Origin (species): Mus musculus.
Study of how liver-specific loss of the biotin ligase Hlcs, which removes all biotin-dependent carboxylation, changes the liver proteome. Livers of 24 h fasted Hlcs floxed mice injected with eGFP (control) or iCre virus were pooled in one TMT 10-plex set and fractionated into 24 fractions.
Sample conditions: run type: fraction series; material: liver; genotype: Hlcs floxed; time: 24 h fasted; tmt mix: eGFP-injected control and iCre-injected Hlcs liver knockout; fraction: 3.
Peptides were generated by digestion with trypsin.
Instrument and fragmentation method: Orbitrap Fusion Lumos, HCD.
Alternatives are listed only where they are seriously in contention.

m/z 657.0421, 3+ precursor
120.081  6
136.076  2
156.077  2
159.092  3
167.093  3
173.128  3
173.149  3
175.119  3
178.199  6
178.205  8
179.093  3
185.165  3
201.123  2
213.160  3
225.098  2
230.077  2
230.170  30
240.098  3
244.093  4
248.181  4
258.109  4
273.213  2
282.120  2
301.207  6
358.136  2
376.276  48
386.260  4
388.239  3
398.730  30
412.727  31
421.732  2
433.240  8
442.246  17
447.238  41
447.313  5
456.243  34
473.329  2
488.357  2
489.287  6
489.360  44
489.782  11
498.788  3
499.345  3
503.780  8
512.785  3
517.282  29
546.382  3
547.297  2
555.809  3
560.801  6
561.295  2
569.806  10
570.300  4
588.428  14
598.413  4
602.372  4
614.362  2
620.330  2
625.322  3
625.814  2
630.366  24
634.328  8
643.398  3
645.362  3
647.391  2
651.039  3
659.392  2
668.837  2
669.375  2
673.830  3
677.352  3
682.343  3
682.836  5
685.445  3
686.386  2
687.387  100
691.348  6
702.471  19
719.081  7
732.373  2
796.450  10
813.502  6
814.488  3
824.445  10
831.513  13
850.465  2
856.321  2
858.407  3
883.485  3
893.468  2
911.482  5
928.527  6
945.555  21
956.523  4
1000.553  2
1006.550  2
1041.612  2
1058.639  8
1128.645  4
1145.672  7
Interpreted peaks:
y1: 376.28
y2: 489.36
y3: 588.43
y4: 702.47
y5: 831.51
y6: 945.56
y7: 1058.64
y8: 1145.67
b1: 301.21
b2: 388.24
b3: 517.28
b4: 630.37
b5: 687.39
b6: 824.45
b6^2: 412.73
b7: 911.48
b7^2: 456.24
b8^2: 512.79
b9^2: 569.81
b10^2: 634.33
b11^2: 691.35
y4-17: 685.45
y5-18: 813.50
y5-17: 814.49
y6-17: 928.53
y7-17: 1041.61
y8-17: 1128.65
b5-18: 669.38
b7-18: 893.47
b7-18^2: 447.24
b8-18: 1006.55
b8-18^2: 503.78
b9-18^2: 560.80
b9-17^2: 561.30
b10-18^2: 625.32
b10-17^2: 625.81
b11-18^2: 682.34
b11-17^2: 682.84
b12-17^2: 732.37
a1: 273.21
a3: 489.29
a4: 602.37
a5: 659.39
a6: 796.45
a7: 883.49
p-18^3: 651.04
internal SL-28: 173.13
internal VL-28: 185.17
internal SL: 201.12
internal VL: 213.16
internal HS: 225.10
internal NE: 244.09
internal GHS: 282.12
internal NEN: 358.14
whole tag: 230.17
Candidates: {"[TMT6plex]-ASELGHSLNENVLK[TMT6plex]": "99%"}
Mods: a TMT 6/10/11-plex tag on the N-terminus and a TMT 6/10/11-plex tag on K14
Molecular formula: C80[13C]8H147N21[15N]2O27
Calculated monoisotopic mass: 1968.1046 Da
Explained intensity: 76%
Protein match: ADP-ribosylation factor GTPase-activating protein 1 (Arfgap1, Q9EPJ9)
Neutral mass: 1968.104 Da
Residues whose order the peaks leave open: none